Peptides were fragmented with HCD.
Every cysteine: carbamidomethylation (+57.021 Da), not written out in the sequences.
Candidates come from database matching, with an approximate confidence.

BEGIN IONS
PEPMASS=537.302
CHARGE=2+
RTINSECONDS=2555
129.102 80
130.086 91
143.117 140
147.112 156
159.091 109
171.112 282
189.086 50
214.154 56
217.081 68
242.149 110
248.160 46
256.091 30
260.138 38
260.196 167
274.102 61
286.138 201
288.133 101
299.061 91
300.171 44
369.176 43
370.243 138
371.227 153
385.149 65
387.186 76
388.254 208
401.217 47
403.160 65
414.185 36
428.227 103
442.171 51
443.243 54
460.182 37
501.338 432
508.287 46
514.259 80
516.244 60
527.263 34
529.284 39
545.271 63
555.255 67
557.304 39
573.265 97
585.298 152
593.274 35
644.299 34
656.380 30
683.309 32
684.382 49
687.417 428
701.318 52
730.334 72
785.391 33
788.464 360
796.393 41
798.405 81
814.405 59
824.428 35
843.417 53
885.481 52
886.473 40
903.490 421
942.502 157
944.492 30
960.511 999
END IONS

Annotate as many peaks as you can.
y1 at 147.11; y2 at 260.20; y3 at 388.25; y4 at 501.34; y5 at 687.42; y6 at 788.46; y7 at 903.49; y8 at 960.51; b2 at 171.11; b3 at 286.14; b4 at 387.19; b5 at 573.27; b7 at 814.41; y1-H2O at 129.10; y1-NH3 at 130.09; y3-H2O at 370.24; y3-NH3 at 371.23; y7-H2O at 885.48; y7-H2O(2+) at 443.24; y8-H2O at 942.50; b4-H2O at 369.18; b5-H2O at 555.26; b7-H2O at 796.39; a2 at 143.12; a5 at 545.27; int. DT-CO at 189.09; int. LQ-CO at 214.15; int. DT at 217.08; int. LQ at 242.15; int. GDT-H2O at 256.09; int. TW-CO at 260.14; int. GDT at 274.10; int. TW at 288.13; int. WL at 300.17; int. DTW-H2O at 385.15; int. TWL at 401.22; int. DTW at 403.16; int. WLQ at 428.23; int. GDTW at 460.18; int. DTWL at 516.24; immonium W at 159.09

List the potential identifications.
- LGDTWLQIK (firm, 99%)

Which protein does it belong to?
Transcription cofactor vestigial-like protein 4 (VGLL4, Q14135), residues 245 to 253.

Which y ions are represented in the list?
y1, y2, y3, y4, y5, y6, y7 and y8.

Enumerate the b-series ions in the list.
b2, b3, b4, b5 and b7.